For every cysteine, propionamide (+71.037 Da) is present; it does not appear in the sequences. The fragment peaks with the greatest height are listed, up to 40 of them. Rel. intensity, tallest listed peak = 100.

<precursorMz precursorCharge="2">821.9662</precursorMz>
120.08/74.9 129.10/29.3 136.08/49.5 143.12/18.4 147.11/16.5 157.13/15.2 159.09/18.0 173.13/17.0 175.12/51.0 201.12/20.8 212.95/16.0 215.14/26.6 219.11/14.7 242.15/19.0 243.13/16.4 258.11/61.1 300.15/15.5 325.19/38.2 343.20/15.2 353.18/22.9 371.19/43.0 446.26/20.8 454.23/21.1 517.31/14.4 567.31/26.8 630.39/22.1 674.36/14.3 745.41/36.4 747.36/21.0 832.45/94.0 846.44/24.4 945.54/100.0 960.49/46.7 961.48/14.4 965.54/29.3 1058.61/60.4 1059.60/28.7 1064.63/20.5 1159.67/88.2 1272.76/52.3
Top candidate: EGAILTLLSDIASALR
Assignment confidence: probable, 90%
Other candidates: -
Mods: none
Error: -7.5 ppm
Explained intensity: 60%
Bonds covered: 11 of 15
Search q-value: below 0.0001
From protein: Inhibitor of nuclear factor kappa-B kinase subunit beta (IKBKB, Q95KV0)
Residues: 119-134
Residues whose order the peaks leave open: E1-A3, S13-L15
Peak assignments:
mz,ion
945.54,y9
832.45,y8
1159.67,y11
258.11,b3
1058.61,y10
1272.76,y12
175.12,y1
371.19,b4
745.41,y7
567.31,b6-H2O
215.14,int. LT
353.18,b4-H2O
630.39,y6
446.26,y4
201.12,int. LS
242.15,int. GAI
173.13,int. LS-CO
300.15,int. DIA
343.20,a4
517.31,y5

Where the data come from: Sample species: Bos taurus. Recorded for this sample: strain: German Holstein; material: kidney cortex and medulla; medium: total mixed ration, 15% crude protein. The digesting enzyme was trypsin. Spectrometer: Q Exactive HF.